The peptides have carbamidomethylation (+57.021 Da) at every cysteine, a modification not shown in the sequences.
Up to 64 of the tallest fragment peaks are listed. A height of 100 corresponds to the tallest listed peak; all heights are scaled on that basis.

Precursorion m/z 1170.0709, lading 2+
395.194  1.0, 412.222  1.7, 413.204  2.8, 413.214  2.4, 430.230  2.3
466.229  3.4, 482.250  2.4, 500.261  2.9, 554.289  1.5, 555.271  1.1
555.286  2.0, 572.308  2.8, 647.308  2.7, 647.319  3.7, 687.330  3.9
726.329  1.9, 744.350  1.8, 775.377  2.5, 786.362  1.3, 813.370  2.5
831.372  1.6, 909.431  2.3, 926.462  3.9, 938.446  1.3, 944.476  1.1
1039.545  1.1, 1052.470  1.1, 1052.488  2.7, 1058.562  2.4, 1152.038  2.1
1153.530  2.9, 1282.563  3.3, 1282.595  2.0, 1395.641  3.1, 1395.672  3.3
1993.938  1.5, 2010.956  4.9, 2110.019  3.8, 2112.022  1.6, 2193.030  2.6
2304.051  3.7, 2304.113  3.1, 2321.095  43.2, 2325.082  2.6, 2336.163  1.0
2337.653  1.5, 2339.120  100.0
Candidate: QTVTAADGSIIETNYQYAHEK
ID confidence: 0.99
PTMs: none; Chemical formula: C101H155N27O37; Calculated mass: 2338.1077 Da; Precursor mass error: +8.3 ppm; Matched intensity: 66%; Precursor neutral mass: 2338.127 Da; Order not shown by the fragments: Q1-T2, Y17-A18, H19-E20
Peak assignments:
mz,ion
412.222,b_4-H2O
413.204,b_4-NH3
413.214,y_3
430.230,b_4
554.289,b_6-H2O
555.271,b_6-NH3
572.308,b_6
647.319,y_5
687.330,b_7
726.329,b_8-H2O
744.350,b_8
775.377,y_6
813.370,b_9-H2O
831.372,b_9
926.462,b_10-H2O
938.446,y_7
944.476,b_10
1039.545,b_11-H2O
1052.488,y_8
1153.530,y_9
1282.563,y_10
1395.641,y_11
1993.938,y_18-NH3
2010.956,y_18
2110.019,y_19
2193.030,b_20
2339.120,p

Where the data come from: Biological source: Chryseobacterium nematophagum. Conditions of this sample: material: culture supernatant (secreted proteins); genotype: wild type; time: overnight culture; extract: TCA precipitation. Proteolytic enzyme: trypsin. Measured on timsTOF HT.